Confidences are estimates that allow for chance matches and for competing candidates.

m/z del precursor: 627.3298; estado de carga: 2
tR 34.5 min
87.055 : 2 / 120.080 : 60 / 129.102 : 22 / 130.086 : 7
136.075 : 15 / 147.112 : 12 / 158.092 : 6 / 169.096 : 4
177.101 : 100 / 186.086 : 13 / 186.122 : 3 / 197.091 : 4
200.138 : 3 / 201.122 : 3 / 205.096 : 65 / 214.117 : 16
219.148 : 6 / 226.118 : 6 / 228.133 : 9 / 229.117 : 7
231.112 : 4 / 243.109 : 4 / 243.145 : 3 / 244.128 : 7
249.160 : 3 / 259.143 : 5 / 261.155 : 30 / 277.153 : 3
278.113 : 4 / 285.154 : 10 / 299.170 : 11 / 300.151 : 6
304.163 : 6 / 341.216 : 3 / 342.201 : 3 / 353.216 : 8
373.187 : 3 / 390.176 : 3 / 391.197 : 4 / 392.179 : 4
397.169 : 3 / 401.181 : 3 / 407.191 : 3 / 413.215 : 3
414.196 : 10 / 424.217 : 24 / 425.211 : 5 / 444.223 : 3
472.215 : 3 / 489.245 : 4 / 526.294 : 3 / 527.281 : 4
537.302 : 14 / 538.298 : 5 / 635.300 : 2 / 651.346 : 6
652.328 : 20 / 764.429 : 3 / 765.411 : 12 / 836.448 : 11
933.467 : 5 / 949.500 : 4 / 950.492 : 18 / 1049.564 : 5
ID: GFVNAIN(deam)LYNK, firm
Modified residues: deamidation on N7
Calculated monoisotopic mass: 1252.6452 Da
Mass error: -0.1 ppm
Share of listed intensity explained: 84%
Backbone bonds with an ion: 9 of 10
Protein match: Histone-lysine N-methyltransferase, H3 lysine-79 specific (DOT1, Q04089)
Location: 307-317
Protein's organism: Saccharomyces cerevisiae
Neutral mass: 1252.645 Da
Residues whose order the peaks leave open: G1-F2
Annotation: {"87.055": "Imm-N", "120.080": "Imm-F", "129.102": "y1-H2O", "130.086": "y1-NH3", "136.075": "Imm-Y", "147.112": "y1", "158.092": "internal-NA-CO", "177.101": "a2", "186.086": "internal-NA", "186.122": "internal-VN-CO", "201.122": "internal-IN(deam)-CO", "205.096": "b2", "214.117": "internal-VN", "229.117": "internal-IN(deam)", "243.145": "y2-H2O", "244.128": "y2-NH3", "249.160": "internal-LY-CO", "261.155": "y2", "277.153": "internal-LY", "278.113": "internal-YN", "285.154": "internal-VNA", "299.170": "internal-NAI", "304.163": "b3", "342.201": "internal-IN(deam)L", "391.197": "internal-LYN", "392.179": "internal-N(deam)LY", "401.181": "b4-NH3", "407.191": "y3-NH3", "414.196": "internal-NAIN(deam)", "424.217": "y3", "472.215": "b5-NH3", "489.245": "b5", "537.302": "y4", "635.300": "y5-NH3", "652.328": "y5", "765.411": "y6", "836.448": "y7", "933.467": "y8-NH3", "950.492": "y8", "1049.564": "y9"}

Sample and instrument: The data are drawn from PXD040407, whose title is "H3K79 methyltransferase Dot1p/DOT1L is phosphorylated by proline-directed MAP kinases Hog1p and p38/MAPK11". Sample species: Saccharomyces cerevisiae. enzyme=trypsin. Note that the instrument was Q Exactive HF.